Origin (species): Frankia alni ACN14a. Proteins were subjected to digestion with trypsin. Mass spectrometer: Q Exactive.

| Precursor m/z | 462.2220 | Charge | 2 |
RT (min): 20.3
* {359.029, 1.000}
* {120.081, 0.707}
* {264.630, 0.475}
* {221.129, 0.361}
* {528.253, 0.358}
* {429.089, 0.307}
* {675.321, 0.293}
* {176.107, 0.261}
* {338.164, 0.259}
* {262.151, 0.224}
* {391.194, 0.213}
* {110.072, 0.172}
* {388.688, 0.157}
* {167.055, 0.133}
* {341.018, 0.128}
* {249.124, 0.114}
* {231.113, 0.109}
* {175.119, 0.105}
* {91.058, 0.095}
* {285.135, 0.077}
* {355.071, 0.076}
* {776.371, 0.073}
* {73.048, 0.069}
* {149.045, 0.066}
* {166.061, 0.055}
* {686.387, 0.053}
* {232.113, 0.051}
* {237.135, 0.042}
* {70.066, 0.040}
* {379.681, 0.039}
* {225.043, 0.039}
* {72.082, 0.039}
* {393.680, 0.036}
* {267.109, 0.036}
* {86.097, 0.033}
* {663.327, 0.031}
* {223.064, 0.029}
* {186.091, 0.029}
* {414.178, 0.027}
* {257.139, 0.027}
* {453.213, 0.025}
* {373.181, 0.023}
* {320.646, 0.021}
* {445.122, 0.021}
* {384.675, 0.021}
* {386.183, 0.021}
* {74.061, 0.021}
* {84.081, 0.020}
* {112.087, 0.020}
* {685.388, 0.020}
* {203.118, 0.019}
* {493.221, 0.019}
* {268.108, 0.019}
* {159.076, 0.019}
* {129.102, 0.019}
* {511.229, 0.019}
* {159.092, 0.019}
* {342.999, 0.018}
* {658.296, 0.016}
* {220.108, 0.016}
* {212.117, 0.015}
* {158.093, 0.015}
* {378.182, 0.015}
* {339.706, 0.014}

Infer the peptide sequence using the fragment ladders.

The precursor ion at m/z 462.2220 carries charge 2+, so its neutral mass is 922.429 Da.

y ladder from the C-terminus, baseline water + proton = 19.018:
y1 175.119: +156.101 = R
y2 262.151: +87.032 = S
y3 391.194: +129.043 = E
y4 528.253: +137.059 = H
y5 675.321: +147.068 = F
y6 776.371: +101.050 = T
Last y ion to whole peptide (MH+): 147.07 = F

This spectrum was matched to FTFHESR, which has a computed mass of 922.430 Da.

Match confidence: high, 99%
Matched peaks:
m/z 74.061: imm(T)
m/z 110.072: imm(H)
m/z 112.087: imm(R-NH3)
m/z 120.081: imm(F)
m/z 158.093: y1-NH3+
m/z 175.119: y1+
m/z 221.129: a2+
m/z 231.113: b2-H2O+
m/z 249.124: b2+
m/z 257.139: internal FH-CO
m/z 262.151: y2+
m/z 264.630: y4++
m/z 267.109: internal HE
m/z 285.135: internal FH
m/z 338.164: y5++
m/z 373.181: y3-H2O+
m/z 378.182: b3-H2O+
m/z 379.681: y6-H2O++
m/z 386.183: internal TFH
m/z 388.688: y6++
m/z 391.194: y3+
m/z 414.178: internal FHE
m/z 453.213: prec-H2O++
m/z 511.229: y4-NH3+
m/z 528.253: y4+
m/z 658.296: y5-NH3+
m/z 675.321: y5+
m/z 776.371: y6+